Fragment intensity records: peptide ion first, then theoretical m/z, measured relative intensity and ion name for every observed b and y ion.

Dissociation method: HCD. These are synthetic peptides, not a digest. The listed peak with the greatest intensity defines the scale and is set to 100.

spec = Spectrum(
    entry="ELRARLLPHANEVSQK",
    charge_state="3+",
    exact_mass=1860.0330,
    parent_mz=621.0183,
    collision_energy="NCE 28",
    mz_array=[147.1128, 857.9710, 700.8915, 750.4257, 275.1714, 793.9417, 362.2034, 636.3702, 461.2718, 590.3144, 426.7743],
    intensity_array=[100, 77, 73, 67, 65, 42, 19, 17, 16, 16, 14],
    ann=["y1", "b15²⁺", "b12²⁺", "b13²⁺", "y2", "b14²⁺", "y3", "b11²⁺", "y4", "y5", "b7²⁺"]
)

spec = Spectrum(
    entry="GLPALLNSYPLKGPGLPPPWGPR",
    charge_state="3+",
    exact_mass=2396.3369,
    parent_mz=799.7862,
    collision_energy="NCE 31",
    mz_array=[806.4308, 403.7190, 1130.6106, 339.2027, 452.2867, 734.9248, 916.9940, 973.5359, 709.3780, 268.1656, 1073.5891, 816.4565, 355.1927, 565.3708, 612.3253, 1030.0780, 629.8564, 1468.8423, 859.9725, 919.5148, 929.5091, 171.1128, 272.1717, 976.5363, 175.1190, 1065.5966, 306.6663, 329.1932, 1114.1229, 1258.7054, 537.2982, 679.4138, 515.2725],
    intensity_array=[100, 41, 35, 31, 31, 27, 24, 20, 20, 18, 18, 12, 11, 10, 10, 9, 8, 6, 6, 5, 5, 5, 4, 4, 4, 4, 4, 3, 3, 3, 2, 2, 2],
    ann=["y7", "y7²⁺", "y11", "b4", "b5", "y14²⁺", "y17²⁺", "y18²⁺", "y6", "b3", "y10", "y15²⁺", "y6²⁺", "b6", "y5", "y19²⁺", "y12²⁺", "y14", "y16²⁺", "y8", "b9", "b2", "y2", "y9", "y1", "y20²⁺", "y5²⁺", "y3", "y21²⁺", "y12", "y10²⁺", "b7", "y4"]
)

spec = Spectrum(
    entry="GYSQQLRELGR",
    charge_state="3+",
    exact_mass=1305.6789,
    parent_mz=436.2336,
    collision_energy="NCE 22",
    mz_array=[543.8044, 500.2883, 436.2591, 221.0921, 372.2298, 315.6877, 308.1241, 474.2671, 232.1404, 345.2245, 625.3360, 175.1190, 564.2413],
    intensity_array=[100, 8, 7, 7, 2, 2, 1, 1, 1, 1, 1, 1, 1],
    ann=["y9²⁺", "y8²⁺", "y7²⁺", "b2", "y6²⁺", "y5²⁺", "b3", "y4", "y2", "y3", "y10²⁺", "y1", "b5"]
)

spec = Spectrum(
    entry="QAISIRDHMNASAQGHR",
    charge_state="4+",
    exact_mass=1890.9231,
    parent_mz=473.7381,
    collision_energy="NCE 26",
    mz_array=[369.1993, 497.2579, 568.2950, 655.3270, 564.9498, 527.2551, 527.5914, 698.3435, 175.1190, 690.3209, 662.8250, 420.7072, 200.1030, 588.6288, 312.1779, 328.1672, 249.1326, 284.6512, 554.7569, 460.5497, 726.3641, 840.4071, 619.3090],
    intensity_array=[100, 69, 36, 30, 30, 23, 23, 16, 16, 15, 15, 14, 13, 13, 11, 7, 7, 7, 7, 6, 5, 5, 5],
    ann=["y3", "y4", "y5", "y6", "y15³⁺", "y14³⁺", "b15³⁺", "b13²⁺", "y1", "y12²⁺", "b12²⁺", "y8²⁺", "b2", "y16³⁺", "y2", "y6²⁺", "y4²⁺", "y5²⁺", "y10²⁺", "y12³⁺", "y7", "y8", "b11²⁺"]
)

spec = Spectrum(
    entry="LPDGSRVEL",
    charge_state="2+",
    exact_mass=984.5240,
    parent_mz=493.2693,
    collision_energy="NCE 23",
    mz_array=[436.7273, 775.3945, 872.4472, 132.1019, 427.7220, 211.1441, 660.3675, 854.4366, 326.1711, 261.1445],
    intensity_array=[100, 24, 17, 7, 7, 7, 5, 3, 2, 1],
    ann=["y8²⁺", "y7", "y8", "y1", "b8²⁺", "b2", "y6", "b8", "b3", "y2"]
)